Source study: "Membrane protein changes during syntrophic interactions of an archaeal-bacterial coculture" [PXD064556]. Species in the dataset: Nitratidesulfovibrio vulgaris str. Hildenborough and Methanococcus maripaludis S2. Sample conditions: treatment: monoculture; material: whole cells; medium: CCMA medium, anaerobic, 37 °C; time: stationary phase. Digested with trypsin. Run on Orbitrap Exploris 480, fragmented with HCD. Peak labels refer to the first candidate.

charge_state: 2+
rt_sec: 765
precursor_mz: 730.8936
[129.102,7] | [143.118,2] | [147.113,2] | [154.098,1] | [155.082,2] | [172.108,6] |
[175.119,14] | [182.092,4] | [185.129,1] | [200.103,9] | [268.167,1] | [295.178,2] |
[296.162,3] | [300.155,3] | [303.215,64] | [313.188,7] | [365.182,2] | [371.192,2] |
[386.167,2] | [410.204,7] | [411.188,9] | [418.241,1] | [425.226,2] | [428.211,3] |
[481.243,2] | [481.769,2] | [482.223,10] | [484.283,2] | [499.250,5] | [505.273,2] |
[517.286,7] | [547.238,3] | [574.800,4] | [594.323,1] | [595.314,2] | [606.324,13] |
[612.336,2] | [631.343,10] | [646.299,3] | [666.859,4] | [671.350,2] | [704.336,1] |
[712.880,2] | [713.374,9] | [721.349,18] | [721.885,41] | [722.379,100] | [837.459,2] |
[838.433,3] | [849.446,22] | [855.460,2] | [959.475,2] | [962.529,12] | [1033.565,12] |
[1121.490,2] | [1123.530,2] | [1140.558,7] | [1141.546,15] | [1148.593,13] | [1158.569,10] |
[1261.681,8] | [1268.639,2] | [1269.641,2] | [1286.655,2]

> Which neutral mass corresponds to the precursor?
Take the m/z, subtract 1.00728, multiply what remains by 2, and you get 1459.773 Da.

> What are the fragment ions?
175.119: y1, 303.215: y2, 418.241: y3, 505.273: y4, 606.324: y5, 721.349: y6, 849.446: y7, 425.226: y7^2, 962.529: y8, 481.769: y8^2, 1033.565: y9, 517.286: y9^2, 1148.593: y10, 574.800: y10^2, 1261.681: y11, 631.343: y11^2, 666.859: y12^2, 200.103: b2, 313.188: b3, 428.211: b4, 499.250: b5, 612.336: b6, 855.460: b8, 1158.569: b11, 1286.655: b12, 182.092: b2-H2O, 295.178: b3-H2O, 296.162: b3-NH3, 410.204: b4-H2O, 411.188: b4-NH3, 481.243: b5-H2O, 482.223: b5-NH3, 594.323: b6-H2O, 595.314: b6-NH3, 838.433: b8-NH3, 1140.558: b11-H2O, 1141.546: b11-NH3, 1268.639: b12-H2O, 1269.641: b12-NH3, 172.108: a2, 721.885: parent-H2O^2, 722.379: parent-NH3^2, 185.129: AL internal, 300.155: ALD internal, 371.192: ALDA internal

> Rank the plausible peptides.
#1 QALDALKDTSDKR	99%